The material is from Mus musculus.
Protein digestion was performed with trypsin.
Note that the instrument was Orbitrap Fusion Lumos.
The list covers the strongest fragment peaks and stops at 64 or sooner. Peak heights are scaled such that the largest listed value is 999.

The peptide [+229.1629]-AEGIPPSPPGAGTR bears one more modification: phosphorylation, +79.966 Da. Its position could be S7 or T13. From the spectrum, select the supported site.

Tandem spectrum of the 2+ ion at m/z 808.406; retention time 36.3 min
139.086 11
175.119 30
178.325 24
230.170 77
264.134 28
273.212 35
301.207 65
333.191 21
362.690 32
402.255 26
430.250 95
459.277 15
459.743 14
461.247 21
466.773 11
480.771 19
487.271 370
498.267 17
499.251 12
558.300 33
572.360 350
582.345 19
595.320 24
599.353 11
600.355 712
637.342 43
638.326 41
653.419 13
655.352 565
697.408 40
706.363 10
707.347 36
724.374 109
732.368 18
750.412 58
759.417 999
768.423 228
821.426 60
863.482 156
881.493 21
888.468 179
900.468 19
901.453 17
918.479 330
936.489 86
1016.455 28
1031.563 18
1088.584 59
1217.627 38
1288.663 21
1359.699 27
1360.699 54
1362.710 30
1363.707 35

Checked against y3 at 333.191, y6 at 558.300 and y7 at 655.352: S7 fits, no fit for T13. The modified residue is S7: [+229.1629]-AEGIPPS[+79.9663]PPGAGTR.

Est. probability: 99%
Peak assignments: y1 = 175.119 | cleaved tag = 230.170 | a1 = 273.212 | b1 = 301.207 | y3 = 333.191 | y8-H3PO4++ = 362.690 | a2 = 402.255 | b2 = 430.250 | a3 = 459.277 | y10-H3PO4++ = 459.743 | y5 = 461.247 | b3 = 487.271 | y6 = 558.300 | a4 = 572.360 | b4-H2O = 582.345 | b4 = 600.355 | y7-H2O = 637.342 | y7-NH3 = 638.326 | y7 = 655.352 | b5 = 697.408 | y8-H3PO4 = 724.374 | prec-H3PO4++ = 759.417 | y9-H3PO4 = 821.426 | b7-H3PO4 = 863.482 | y10-H3PO4 = 918.479 | y10 = 1016.455 | y11-H3PO4 = 1031.563 | y12-H3PO4 = 1088.584 | y13-H3PO4 = 1217.627